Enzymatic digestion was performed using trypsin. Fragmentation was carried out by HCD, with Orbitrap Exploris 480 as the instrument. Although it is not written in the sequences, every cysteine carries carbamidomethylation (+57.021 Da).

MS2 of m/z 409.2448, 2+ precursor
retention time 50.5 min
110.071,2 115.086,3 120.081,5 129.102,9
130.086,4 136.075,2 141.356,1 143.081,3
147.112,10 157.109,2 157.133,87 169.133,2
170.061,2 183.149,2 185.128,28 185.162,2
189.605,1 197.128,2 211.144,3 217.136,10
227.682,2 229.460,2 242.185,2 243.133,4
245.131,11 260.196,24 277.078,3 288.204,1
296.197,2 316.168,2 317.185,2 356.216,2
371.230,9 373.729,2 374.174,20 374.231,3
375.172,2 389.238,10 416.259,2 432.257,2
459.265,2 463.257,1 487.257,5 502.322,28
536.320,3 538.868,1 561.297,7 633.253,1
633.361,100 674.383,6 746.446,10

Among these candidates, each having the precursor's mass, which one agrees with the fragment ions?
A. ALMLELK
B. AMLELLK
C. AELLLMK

A, i.e. ALMLELK. For the b and y ions, the match counts are 10 for A, 6 for B and 3 for C.

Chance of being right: 0.99
Peak labels:
147.112,y1
260.196,y2
389.238,y3
502.322,y4
633.361,y5
317.185,y5²⁺
746.446,y6
373.729,y6²⁺
185.128,b2
316.168,b3
129.102,y1-H2O
130.086,y1-NH3
242.185,y2-H2O
371.230,y3-H2O
157.133,a2
217.136,internal LM-CO
243.133,internal LE
245.131,internal LM
356.216,internal LEL
374.174,internal MLE
487.257,internal LMLE